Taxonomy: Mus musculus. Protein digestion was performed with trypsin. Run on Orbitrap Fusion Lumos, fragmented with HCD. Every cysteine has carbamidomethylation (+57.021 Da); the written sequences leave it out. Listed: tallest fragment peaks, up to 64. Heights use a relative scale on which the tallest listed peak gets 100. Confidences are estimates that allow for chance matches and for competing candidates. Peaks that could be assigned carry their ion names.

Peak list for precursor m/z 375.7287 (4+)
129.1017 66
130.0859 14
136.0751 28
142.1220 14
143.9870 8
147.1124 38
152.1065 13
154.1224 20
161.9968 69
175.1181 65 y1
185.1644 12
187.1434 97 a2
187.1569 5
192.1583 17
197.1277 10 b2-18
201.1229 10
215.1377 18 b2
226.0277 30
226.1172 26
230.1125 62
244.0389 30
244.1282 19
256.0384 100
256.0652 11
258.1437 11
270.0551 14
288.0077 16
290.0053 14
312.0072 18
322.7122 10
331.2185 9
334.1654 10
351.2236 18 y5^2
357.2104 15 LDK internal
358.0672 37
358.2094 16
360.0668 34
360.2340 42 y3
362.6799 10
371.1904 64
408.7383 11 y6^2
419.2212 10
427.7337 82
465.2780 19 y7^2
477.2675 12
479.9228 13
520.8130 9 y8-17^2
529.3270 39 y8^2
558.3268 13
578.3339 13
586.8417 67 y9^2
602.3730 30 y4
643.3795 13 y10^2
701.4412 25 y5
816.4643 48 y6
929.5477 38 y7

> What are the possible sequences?
LTLDKLDVK(+114.04)GKR
Confidence: probable
Next best: none found

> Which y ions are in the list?
y1, y3, y4, y5, y6, y7, y8, y9 and y10.

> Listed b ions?
b2.

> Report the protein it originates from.
Phosphoglycerate kinase 1 (Pgk1, P09411), residues 7 to 18.